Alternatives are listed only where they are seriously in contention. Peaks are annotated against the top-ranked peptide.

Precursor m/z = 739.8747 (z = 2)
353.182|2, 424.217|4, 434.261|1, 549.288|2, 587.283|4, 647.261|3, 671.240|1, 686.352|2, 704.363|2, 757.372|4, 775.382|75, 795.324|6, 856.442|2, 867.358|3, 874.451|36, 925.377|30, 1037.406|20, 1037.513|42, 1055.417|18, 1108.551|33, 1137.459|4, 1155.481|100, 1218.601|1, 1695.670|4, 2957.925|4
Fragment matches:
y(4): 434.261
y(5): 549.288
y(7): 775.382
y(8): 874.451
y(9): 1037.513
y(10): 1108.551
b(6): 704.363
y(7)-18: 757.372
y(8)-18: 856.442
y(11)-18: 1218.601
b(3)-18: 353.182
b(4)-18: 424.217
b(5)-18: 587.283
b(6)-18: 686.352
Top hit: ELQAYVPEDSLSK, probability 0.99
Mods: none
Elemental formula: C65H103N15O24
Precursor error: +3.2 ppm
Matched intensity: 52%
Bond coverage: 6 of 12
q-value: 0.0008
Source protein: ABC-type transport system, sugar-family extracellular solute-binding protein (CD630_25500, Q182N7)
Protein's organism: Clostridioides difficile

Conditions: The sample was prepared from Clostridioides difficile 630. Conditions of this sample: strain: 630; method: 15N metabolic labelling; ZIC-HILIC fractionation; nanoLC FT-ICR MS/MS. Proteolysis: trypsin.